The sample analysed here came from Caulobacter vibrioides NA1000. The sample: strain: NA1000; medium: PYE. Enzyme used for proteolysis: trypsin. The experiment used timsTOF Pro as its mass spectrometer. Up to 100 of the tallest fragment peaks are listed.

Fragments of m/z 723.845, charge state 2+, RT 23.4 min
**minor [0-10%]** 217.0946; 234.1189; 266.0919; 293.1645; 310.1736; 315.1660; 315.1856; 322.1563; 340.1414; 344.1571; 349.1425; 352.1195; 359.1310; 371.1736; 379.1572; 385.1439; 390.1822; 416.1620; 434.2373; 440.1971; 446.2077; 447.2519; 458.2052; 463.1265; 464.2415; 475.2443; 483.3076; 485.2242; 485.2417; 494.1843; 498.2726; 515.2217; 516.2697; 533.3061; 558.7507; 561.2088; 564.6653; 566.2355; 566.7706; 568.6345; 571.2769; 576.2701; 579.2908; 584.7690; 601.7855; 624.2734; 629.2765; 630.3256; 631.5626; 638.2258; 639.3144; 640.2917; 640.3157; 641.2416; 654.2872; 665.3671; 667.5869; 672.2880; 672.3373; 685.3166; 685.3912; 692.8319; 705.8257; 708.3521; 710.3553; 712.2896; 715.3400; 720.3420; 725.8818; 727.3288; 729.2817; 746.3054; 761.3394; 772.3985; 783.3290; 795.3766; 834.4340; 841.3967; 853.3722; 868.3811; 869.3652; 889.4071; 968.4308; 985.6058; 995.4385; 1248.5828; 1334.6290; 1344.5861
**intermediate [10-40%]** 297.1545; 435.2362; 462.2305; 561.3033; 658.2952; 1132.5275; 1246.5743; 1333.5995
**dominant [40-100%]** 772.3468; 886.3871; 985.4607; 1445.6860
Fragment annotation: {"310.1736": "y2 +YK", "571.2769": "y5 +SSS", "685.3166": "y6 +N", "772.3468": "y7 +S", "886.3871": "y8 +N", "985.4607": "y9 +V", "1132.5275": "y10 +F", "566.7706": "y10^2", "1246.5743": "y11 +N", "1333.5995": "y12 +S", "315.1660": "b3 +LSN", "462.2305": "b4 +F", "561.3033": "b5 +V", "868.3811": "y8-18", "869.3652": "y8-17", "968.4308": "y9-17", "658.2952": "y12-18^2", "297.1545": "b3-18", "434.2373": "a4", "533.3061": "a5", "715.3400": "p-17^2"}
Peptide: LSNFVNSNSSSYK, probability 99%
Matched intensity: 47%; Bonds covered: 9 of 12; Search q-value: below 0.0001; Taxon: Caulobacter vibrioides; Observed mass: 1445.675 Da; Termini: one end was not made by the enzyme